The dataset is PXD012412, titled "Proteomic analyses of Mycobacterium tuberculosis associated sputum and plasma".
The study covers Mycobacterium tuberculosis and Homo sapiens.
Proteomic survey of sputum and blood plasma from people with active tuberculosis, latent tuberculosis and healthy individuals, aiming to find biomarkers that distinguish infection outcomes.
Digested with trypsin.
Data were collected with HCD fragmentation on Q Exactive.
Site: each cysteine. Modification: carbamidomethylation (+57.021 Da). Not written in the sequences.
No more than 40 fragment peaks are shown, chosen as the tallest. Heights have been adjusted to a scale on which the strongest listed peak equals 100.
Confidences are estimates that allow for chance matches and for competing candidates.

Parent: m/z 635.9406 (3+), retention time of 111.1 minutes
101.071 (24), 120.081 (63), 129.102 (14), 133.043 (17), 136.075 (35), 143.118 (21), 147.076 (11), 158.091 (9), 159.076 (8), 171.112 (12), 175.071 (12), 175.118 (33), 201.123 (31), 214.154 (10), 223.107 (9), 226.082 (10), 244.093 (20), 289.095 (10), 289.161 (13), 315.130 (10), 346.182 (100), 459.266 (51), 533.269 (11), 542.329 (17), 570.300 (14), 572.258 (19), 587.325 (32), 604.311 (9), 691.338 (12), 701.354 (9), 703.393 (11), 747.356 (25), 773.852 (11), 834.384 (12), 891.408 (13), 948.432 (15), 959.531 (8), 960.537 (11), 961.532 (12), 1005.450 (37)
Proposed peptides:
  SSSASYGGGFGGGSCQLGGGR (secure)
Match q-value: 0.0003
Protein: Keratin, type I cytoskeletal 13 (KRT13, P13646)
Taxon: Homo sapiens
Measured neutral mass: 1904.800 Da
Cleavage: one end was not made by the enzyme
Stretches of unproven order: S3-F10
Fragment matches:
m/z 346.182: y4
m/z 120.081: immonium F
m/z 459.266: y5
m/z 1005.450: y11
m/z 136.075: immonium Y
m/z 175.118: y1
m/z 587.325: y6
m/z 747.356: y7
m/z 101.071: immonium Q
m/z 143.118: int. LG-CO
m/z 244.093: b3-H2O
m/z 133.043: immonium C(cam)
m/z 948.432: y10
m/z 570.300: y6-NH3
m/z 289.161: y3
m/z 891.408: y9
m/z 171.112: int. LG
m/z 175.071: b2
m/z 834.384: y8
m/z 147.076: a2
m/z 315.130: b4-H2O
m/z 289.095: int. CQ
m/z 158.091: y1-NH3
m/z 159.076: int. SA